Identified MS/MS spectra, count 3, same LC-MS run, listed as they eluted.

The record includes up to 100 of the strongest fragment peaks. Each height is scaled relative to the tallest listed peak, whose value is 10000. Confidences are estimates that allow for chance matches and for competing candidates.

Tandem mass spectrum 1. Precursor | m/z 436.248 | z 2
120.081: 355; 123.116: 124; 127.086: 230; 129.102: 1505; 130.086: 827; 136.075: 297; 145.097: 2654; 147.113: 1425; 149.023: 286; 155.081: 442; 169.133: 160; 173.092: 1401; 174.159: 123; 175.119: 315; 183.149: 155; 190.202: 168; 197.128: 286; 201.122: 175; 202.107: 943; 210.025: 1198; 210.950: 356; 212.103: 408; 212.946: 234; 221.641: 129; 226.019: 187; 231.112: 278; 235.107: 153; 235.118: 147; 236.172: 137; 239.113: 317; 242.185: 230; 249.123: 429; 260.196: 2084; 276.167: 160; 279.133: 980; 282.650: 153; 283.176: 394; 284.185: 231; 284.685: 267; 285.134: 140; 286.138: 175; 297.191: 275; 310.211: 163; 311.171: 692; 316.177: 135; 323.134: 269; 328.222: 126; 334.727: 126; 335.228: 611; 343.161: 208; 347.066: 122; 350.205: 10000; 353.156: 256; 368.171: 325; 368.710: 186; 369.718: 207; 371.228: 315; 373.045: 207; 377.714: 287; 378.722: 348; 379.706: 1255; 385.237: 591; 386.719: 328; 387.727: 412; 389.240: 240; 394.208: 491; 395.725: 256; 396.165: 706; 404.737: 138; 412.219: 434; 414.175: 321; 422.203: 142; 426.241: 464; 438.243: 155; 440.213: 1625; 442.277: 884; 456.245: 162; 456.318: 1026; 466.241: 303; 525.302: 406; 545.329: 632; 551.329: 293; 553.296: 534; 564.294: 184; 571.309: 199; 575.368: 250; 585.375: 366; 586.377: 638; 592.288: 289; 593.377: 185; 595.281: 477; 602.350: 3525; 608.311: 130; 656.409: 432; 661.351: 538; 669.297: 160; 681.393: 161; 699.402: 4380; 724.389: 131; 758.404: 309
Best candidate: TAPGGVELK, high
Modified residues: none
Intensity explained: 56%
Neutral mass: 870.481 Da
Fragment annotation: y1-H2O 129.102, y1-NH3 130.086, a2 145.097, y1 147.113, b2-H2O 155.081, b2 173.092, PGG internal 212.103, y2-H2O 242.185, y2 260.196, GVE internal 286.138, PGGV internal 311.171, GGVE internal 343.161, y7(2+) 350.205, y3-H2O 371.228, y3 389.240, PGGVE internal 440.213, y5 545.329, PGGVEL internal 553.296, y6 602.350, y7-H2O 681.393, y7 699.402

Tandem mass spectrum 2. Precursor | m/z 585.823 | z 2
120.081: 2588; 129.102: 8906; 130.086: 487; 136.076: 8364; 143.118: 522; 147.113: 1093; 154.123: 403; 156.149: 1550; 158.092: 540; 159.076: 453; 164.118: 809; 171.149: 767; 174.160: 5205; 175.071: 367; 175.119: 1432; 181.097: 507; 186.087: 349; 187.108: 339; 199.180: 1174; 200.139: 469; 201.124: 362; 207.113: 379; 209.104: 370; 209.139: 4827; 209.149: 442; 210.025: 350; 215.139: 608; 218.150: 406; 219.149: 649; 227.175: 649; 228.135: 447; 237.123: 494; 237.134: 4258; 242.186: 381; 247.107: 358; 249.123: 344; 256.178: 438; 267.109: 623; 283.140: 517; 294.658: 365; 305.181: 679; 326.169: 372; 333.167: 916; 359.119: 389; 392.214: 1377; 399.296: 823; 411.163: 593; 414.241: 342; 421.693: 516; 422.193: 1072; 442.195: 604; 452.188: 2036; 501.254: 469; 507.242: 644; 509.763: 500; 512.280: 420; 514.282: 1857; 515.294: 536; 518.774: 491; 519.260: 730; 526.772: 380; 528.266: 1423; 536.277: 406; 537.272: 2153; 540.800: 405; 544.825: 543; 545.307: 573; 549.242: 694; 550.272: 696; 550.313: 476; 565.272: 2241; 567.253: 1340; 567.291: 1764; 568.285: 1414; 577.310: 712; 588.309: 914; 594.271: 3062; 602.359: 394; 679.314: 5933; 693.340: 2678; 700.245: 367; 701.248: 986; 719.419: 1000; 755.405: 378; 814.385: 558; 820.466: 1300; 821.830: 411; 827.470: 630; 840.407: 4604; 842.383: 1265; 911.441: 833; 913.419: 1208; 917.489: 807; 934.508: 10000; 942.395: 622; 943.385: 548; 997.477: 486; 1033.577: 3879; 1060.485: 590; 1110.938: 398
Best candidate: HVNTGLFNLR, high
Modified residues: none
Intensity explained: 25%
Neutral mass: 1169.631 Da
Fragment annotation: imm F 120.081, y1-NH3 158.092, y1 175.119, a2 209.139, b2 237.134, b3-H2O 333.167, precursor-NH3(2+) 577.310, y6 719.419, y7 820.466, y8-NH3 917.489, y8 934.508, y9 1033.577
Probably mixed in: HEGAGINYAFVSDSSAK (3+, m/z 584.95): y1 147.113, y2 218.150, b2 267.109, y3 305.181, y4 392.214, b5 452.188, y5 507.242, b6 565.272, y6 594.271, b7 679.314, y7 693.340, y8 840.407, b8 842.383, y9 911.441, b9 913.419, b10 1060.485

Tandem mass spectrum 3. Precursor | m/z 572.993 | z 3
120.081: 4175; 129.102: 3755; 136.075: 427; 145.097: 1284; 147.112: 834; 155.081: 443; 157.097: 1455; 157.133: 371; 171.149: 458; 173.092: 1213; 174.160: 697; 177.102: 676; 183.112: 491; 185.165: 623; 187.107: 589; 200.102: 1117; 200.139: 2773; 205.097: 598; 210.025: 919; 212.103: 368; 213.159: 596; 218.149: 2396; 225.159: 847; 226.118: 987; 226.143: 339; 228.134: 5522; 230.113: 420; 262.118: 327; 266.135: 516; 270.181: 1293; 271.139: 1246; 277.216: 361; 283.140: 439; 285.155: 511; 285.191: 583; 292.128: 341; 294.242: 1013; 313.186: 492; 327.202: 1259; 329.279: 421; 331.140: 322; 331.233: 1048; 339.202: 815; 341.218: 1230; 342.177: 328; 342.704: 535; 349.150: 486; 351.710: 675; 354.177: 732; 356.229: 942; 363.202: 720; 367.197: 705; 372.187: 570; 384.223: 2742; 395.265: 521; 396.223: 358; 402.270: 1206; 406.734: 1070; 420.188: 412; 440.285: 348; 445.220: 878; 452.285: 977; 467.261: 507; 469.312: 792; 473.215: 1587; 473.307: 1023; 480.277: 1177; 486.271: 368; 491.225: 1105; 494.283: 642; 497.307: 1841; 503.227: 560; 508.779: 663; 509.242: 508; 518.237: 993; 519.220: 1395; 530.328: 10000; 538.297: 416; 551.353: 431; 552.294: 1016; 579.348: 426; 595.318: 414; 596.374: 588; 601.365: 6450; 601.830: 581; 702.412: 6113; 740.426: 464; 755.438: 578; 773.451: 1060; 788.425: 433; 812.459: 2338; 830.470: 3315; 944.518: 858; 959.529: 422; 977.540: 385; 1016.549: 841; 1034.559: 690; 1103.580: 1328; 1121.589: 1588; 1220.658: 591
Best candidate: GVINIVSGFGATAGAAIAK, very high
Modified residues: none
Intensity explained: 78%
Neutral mass: 1715.957 Da
Fragment annotation: imm F 120.081, a2 129.102, AT-CO internal 145.097, y1 147.112, AT-H2O internal 155.081, b2 157.097, AT internal 173.092, GF-CO internal 177.102, VI-CO internal 185.165, VS internal 187.107, AGA internal 200.102, y2-H2O 200.139, GF internal 205.097, GAT-H2O internal 212.103, VI internal 213.159, y2 218.149, IN internal 228.134, GAT internal 230.113, GFG internal 262.118, b3 270.181, AGAA internal 271.139, SGF internal 292.128, GAAI internal 313.186, VIN internal 327.202, y3 331.233, INI internal 341.218, y8-H2O(2+) 342.704, SGFG internal 349.150, y8(2+) 351.710, a4 356.229, b4-NH3 367.197, b4 384.223, y4 402.270, y10-H2O(2+) 406.734, VINI internal 440.285, a5 469.312, y5 473.307, b5-NH3 480.277, b5 497.307, y12-H2O(2+) 508.779, y6 530.328, y13-H2O(2+) 552.294, b6-NH3 579.348, b6 596.374, y7 601.365, y14-H2O(2+) 601.830, y8 702.412, b8 740.426, y9-H2O 755.438, y9 773.451, y10-H2O 812.459, y10 830.470, b10 944.518, y11-H2O 959.529, y11 977.540, y12-H2O 1016.549, y12 1034.559, y13-H2O 1103.580, y13 1121.589, y14 1220.658

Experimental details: The biological source of the sample is Candida albicans. Sample conditions: strain: SC5314; material: biofilm-derived extracellular vesicles; medium: RPMI 1640 with HEPES; time: 48 h biofilm growth. The digestion used trypsin. Data were collected on Q Exactive HF.